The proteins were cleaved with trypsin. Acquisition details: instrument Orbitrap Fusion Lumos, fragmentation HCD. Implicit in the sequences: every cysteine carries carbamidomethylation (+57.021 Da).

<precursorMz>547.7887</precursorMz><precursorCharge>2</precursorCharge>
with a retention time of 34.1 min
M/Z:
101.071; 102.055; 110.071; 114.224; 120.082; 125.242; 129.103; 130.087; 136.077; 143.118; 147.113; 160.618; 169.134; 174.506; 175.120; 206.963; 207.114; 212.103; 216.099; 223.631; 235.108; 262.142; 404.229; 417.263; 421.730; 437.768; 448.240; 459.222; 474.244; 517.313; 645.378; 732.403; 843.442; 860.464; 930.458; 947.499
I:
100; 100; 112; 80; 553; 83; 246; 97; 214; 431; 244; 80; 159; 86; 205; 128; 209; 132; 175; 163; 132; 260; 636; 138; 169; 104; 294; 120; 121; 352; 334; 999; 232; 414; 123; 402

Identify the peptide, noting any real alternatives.
  FSQSQLGTAR (99%)

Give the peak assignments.
immonium Q	101.071
immonium F	120.082
y1	175.120
a2	207.114
internal SQ	216.099
b2	235.108
y4	404.229
y8-H2O++	421.730
y9++	474.244
y5	517.313
y6	645.378
y7	732.403
y8-NH3	843.442
y8	860.464
y9-NH3	930.458
y9	947.499

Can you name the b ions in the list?
b2.

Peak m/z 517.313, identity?
Identity of m/z 517.313: y5 - the last 5 residues (LGTAR), charge 1+.

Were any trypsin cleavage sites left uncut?
Count: 0.